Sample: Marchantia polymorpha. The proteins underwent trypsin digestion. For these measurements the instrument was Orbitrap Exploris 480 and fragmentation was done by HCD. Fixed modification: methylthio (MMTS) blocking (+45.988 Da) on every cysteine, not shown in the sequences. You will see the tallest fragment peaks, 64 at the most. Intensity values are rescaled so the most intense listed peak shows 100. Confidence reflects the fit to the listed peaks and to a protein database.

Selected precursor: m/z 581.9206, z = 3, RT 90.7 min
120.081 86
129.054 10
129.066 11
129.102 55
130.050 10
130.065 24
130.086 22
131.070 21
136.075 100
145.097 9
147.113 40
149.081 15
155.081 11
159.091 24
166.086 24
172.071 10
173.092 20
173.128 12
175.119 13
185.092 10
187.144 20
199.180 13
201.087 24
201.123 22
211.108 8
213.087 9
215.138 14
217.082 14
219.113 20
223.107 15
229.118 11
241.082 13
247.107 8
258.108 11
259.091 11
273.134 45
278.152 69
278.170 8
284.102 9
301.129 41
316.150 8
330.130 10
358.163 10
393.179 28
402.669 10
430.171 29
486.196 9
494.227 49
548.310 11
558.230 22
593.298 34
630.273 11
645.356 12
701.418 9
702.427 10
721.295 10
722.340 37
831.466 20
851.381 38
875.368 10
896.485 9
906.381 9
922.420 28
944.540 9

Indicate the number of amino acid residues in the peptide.
Residue count: 14.

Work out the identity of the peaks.
147.113 -> y1 +K | 278.152 -> y2 +M | 393.179 -> y3 +D | 494.227 -> y4 +T | 593.298 -> y5 +V | 722.340 -> y6 +E | 851.381 -> y7 +E | 922.420 -> y8 +A | 301.129 -> b2 +NW | 430.171 -> b3 +E | 558.230 -> b4 +Q | 721.295 -> b5 +Y | 129.102 -> y1-H2O | 130.086 -> y1-NH3 | 284.102 -> b2-NH3 | 875.368 -> b7-H2O | 273.134 -> a2 | 145.097 -> int. TA-CO | 155.081 -> int. TA-H2O | 173.092 -> int. TA | 173.128 -> int. VT-CO | 201.087 -> int. AE | 201.123 -> int. VT | 211.108 -> int. EV-H2O | 217.082 -> int. TD | 229.118 -> int. EV | 241.082 -> int. EE-H2O | 258.108 -> int. EQ | 259.091 -> int. EE | 316.150 -> int. VTD | 330.130 -> int. AEE | 358.163 -> int. EEV | 136.075 -> imm. Y | 159.091 -> imm. W

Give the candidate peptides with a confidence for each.
NWEQYTAEEVTDMK (99%)